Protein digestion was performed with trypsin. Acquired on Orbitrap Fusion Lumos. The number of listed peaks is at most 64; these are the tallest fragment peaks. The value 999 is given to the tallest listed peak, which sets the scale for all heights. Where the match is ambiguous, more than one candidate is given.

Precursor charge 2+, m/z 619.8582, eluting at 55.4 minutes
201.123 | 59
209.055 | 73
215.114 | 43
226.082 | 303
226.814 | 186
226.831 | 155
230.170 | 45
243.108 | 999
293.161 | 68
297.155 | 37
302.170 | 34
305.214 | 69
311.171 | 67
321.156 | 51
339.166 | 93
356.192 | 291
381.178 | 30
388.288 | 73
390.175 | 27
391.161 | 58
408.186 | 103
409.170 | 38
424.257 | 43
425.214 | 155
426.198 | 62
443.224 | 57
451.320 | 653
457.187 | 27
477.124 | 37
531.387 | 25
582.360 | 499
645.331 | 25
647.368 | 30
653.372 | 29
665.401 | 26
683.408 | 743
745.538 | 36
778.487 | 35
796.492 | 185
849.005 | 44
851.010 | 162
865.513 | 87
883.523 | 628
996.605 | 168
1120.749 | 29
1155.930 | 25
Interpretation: NQISLTMK(+304.21) (0.99)
Modified residues: a TMTpro tag on K8
Molecular formula: C47[13C]7H96N12[15N]2O16S
Theoretical neutral mass: 1237.7025 Da
Mass error: -0.5 ppm
Explained intensity: 77%
Bond coverage: 6 of 7
Protein: S1 motif domain-containing protein (Bd0954, Q6MPA5)
Protein's organism: Bdellovibrio bacteriovorus
Neutral mass: 1237.702 Da
Order not fixed by the main ion series: N1-Q2
Assigned peaks: internal-IS = 201.123; a2 = 215.114; b2-NH3 = 226.082; b2 = 243.108; internal-SLT = 302.170; cleaved tag = 305.214; b3-NH3 = 339.166; b3 = 356.192; b4-H2O = 425.214; b4-NH3 = 426.198; b4 = 443.224; y1 = 451.320; y2 = 582.360; y3-H2O = 665.401; y3 = 683.408; y4-H2O = 778.487; y4 = 796.492; y5-H2O = 865.513; y5 = 883.523; y6 = 996.605